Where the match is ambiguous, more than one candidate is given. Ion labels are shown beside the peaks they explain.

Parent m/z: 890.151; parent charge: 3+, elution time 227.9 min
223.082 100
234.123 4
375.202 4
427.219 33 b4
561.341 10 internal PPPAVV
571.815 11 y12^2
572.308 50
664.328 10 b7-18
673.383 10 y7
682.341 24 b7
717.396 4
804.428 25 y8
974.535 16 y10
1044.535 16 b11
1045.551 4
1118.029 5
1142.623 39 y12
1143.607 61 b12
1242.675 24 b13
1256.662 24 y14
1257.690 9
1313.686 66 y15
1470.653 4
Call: PDLTPASPPPAVVIGGGPAGLMAAEALAK
How sure: 90%
Mods: none; Chemical formula: C120H198N30O36S; Explained intensity: 67%; Cleavages seen: 11 of 28; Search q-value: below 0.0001; Measured neutral mass: 2667.431 Da; Stretches of unproven order: P1-T4, P5-S7, P8-A11, P18-A19, G20-L21, A23-K29

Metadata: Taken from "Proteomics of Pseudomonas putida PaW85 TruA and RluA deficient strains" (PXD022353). The biological material was derived from Pseudomonas putida KT2440. The sample: strain: PaW85 (KT2440 isogenic); material: whole cells; genotype: rluA deletion; medium: M9 glucose + casamino acids; time: mid-log phase. The proteins were cleaved with trypsin. Instrument | LTQ Orbitrap XL.